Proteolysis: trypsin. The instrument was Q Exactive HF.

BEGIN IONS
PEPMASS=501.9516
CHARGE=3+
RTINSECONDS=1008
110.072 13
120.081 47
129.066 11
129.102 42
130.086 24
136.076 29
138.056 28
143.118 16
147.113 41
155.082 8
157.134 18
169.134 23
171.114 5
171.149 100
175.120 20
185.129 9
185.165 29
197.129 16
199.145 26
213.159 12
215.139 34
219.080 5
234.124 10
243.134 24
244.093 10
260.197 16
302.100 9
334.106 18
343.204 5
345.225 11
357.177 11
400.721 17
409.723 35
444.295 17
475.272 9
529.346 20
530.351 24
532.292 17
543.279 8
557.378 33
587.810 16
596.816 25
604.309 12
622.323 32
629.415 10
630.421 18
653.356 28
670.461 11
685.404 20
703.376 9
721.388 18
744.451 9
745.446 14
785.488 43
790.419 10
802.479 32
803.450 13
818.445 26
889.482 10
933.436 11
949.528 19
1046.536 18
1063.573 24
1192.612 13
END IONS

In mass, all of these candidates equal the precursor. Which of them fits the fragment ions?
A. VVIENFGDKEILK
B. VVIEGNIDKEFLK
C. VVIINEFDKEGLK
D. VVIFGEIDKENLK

A; VVIENFGDKEILK.

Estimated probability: 99%
Labelled peaks:
imm. F	120.081
y1-H2O	129.102
y1-NH3	130.086
y1	147.113
a2	171.149
b2	199.145
y2	260.197
internal-IEN	357.177
y8++	475.272
y9++	532.292
y10-H2O++	587.810
y10++	596.816
y5	630.421
y11++	653.356
y6	745.446
y7	802.479
y8	949.528
y9	1063.573
y10	1192.612